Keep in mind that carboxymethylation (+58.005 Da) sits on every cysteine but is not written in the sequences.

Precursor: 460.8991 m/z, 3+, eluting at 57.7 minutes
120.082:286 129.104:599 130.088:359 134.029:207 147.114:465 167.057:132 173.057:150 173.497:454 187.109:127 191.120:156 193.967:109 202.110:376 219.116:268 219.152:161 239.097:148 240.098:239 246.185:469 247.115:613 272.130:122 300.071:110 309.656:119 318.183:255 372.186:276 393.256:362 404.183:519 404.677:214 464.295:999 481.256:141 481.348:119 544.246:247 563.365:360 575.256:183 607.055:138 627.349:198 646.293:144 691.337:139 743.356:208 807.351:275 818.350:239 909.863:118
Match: CLKDGAGDVAFVK
P(correct): 99%
Alternative assignments: none close
PTMs: only the fixed ones
Chemical formula: C60H97N15O20S
Calculated mass: 1379.6755 Da
Intensity explained: 59%
Backbone bonds with an ion: 8 of 12
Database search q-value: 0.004
Observed mass: 1379.675 Da
Assignments: 120.082: imm. F; 129.104: y1-H2O+; 130.088: y1-NH3+; 134.029: a1+; 147.114: y1+; 173.057: internal DG; 191.120: internal AF-CO; 202.110: b3++; 219.116: internal AF; 246.185: y2+; 247.115: a2+; 272.130: internal GDV; 393.256: y3+; 464.295: y4+; 563.365: y5+; 575.256: b5+; 646.293: b6+; 818.350: b8+

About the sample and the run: For digestion, trypsin was used. MS instrument: Orbitrap Fusion.